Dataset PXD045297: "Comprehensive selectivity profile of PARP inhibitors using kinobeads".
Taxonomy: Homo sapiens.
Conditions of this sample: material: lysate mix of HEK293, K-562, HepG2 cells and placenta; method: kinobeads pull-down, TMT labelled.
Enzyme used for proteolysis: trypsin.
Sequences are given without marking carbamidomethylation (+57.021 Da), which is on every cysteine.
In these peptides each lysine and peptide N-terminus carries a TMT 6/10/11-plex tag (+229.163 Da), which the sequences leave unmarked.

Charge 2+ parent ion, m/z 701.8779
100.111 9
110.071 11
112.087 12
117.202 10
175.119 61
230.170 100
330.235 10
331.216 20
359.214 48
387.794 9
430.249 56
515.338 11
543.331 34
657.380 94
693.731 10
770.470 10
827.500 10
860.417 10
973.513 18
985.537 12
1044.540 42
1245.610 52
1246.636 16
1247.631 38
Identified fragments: y1+ +R at 175.12 | y7+ at 860.42 | y8+ +I at 973.51 | y9+ +A at 1044.54 | b1+ +E at 359.21 | b2+ +A at 430.25 | b3+ +I at 543.33 | b4+ +N at 657.38 | b5+ +I at 770.47 | b7+ +TN at 985.54 | a1+ at 331.22 | a3+ at 515.34 | immonium R-NH3 at 112.09 | cleaved tag at 230.17
Likeliest peptide: EAINITNNER (prob. 0.99)
Modifications: only the fixed ones
Chemical formula: C55[13C]4H100N17[15N]O21
Calculated mass: 1401.7415 Da
Error: -0.2 ppm
Matched intensity: 75%
Bonds covered: 7 of 9
From protein: Casein kinase II subunit alpha' (CSNK2A2, P19784)
Termini: one end was not made by the enzyme
Order not shown by the fragments: T6-N7, N8-E9